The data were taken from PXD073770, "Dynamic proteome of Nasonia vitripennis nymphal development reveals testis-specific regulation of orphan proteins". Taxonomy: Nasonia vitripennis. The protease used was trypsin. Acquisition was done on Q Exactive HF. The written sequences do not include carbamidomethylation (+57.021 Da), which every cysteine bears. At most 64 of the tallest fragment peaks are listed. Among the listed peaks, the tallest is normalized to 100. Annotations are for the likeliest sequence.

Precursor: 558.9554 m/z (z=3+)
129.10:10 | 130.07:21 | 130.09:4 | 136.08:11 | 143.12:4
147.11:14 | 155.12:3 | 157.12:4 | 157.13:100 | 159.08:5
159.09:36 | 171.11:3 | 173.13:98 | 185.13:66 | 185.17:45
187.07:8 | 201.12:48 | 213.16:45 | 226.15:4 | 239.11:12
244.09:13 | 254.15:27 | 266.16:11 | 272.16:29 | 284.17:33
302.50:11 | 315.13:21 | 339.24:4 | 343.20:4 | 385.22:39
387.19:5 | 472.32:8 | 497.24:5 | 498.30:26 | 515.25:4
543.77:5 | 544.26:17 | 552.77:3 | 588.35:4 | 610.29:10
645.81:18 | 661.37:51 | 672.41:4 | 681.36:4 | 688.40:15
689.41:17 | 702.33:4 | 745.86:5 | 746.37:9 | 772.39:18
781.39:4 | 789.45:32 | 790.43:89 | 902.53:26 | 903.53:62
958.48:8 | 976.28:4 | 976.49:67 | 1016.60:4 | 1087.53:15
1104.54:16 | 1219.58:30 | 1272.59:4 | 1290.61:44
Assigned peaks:
| m/z | ion |
|---|---|
| 147.11 | y1 |
| 284.17 | y2 |
| 385.22 | y3 |
| 498.30 | y4 |
| 661.37 | y5 |
| 976.49 | y7 |
| 1104.54 | y8 |
| 552.77 | y8(2+) |
| 1219.58 | y9 |
| 610.29 | y9(2+) |
| 1290.61 | y10 |
| 645.81 | y10(2+) |
| 745.86 | y12(2+) |
| 781.39 | y13(2+) |
| 185.13 | b2 |
| 272.16 | b3 |
| 129.10 | y1-H2O |
| 130.09 | y1-NH3 |
| 266.16 | y2-H2O |
| 772.39 | y6-H2O |
| 958.48 | y7-H2O |
| 1087.53 | y8-NH3 |
| 543.77 | y8-H2O(2+) |
| 544.26 | y8-NH3(2+) |
| 1272.59 | y10-H2O |
| 254.15 | b3-H2O |
| 681.36 | b7-H2O |
| 157.13 | a2 |
| 159.08 | internal AS |
| 173.13 | internal SI-CO |
| 187.07 | internal AD |
| 201.12 | internal SI |
| 239.11 | internal TH |
| 244.09 | internal DQ |
| 315.13 | internal ADQ |
| 343.20 | internal ASIA |
| 387.19 | internal SIAD |
| 136.08 | immonium Y |
| 159.09 | immonium W |
| 746.37 | y12(2+) M+1 |
Suggested sequence: LASIADQWEYLTHK, 0.99
Elemental formula: C77H115N19O23 | Theoretical neutral mass: 1673.8413 Da | Share of listed intensity explained: 69% | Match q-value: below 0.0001
Looks chimeric with: VLITTDLLAR (2+, m/z 557.85): b2 213.16, y4 472.32, y6 688.40, y7 789.45, y8 902.53